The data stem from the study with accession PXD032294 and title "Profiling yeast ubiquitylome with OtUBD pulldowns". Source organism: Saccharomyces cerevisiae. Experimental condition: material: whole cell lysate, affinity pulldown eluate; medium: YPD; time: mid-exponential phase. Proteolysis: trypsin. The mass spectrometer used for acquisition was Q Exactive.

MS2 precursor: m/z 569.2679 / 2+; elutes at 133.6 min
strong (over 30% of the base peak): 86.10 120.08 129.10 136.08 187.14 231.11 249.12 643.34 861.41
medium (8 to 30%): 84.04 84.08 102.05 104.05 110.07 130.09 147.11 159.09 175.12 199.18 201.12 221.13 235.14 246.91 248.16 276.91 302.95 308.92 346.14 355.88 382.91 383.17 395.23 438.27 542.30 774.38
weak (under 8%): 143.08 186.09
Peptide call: EFSMTFFTK [secure, 99%]
Modified residues: none
Calculated monoisotopic mass: 1136.5212 Da
Backbone bonds with an ion: 7 of 8
Taxon: Saccharomyces cerevisiae
Precursor neutral mass: 1136.521 Da
Stretches of unproven order: E1-F2
Peaks accounted for:
mz,ion
84.04,Imm-E-H2O
84.08,Imm-K-NH3
102.05,a1
104.05,Imm-M
120.08,Imm-F
129.10,y1-H2O
130.09,y1-NH3
147.11,y1
248.16,y2
249.12,a2
346.14,b3-H2O
395.23,y3
542.30,y4
643.34,y5
774.38,y6
861.41,y7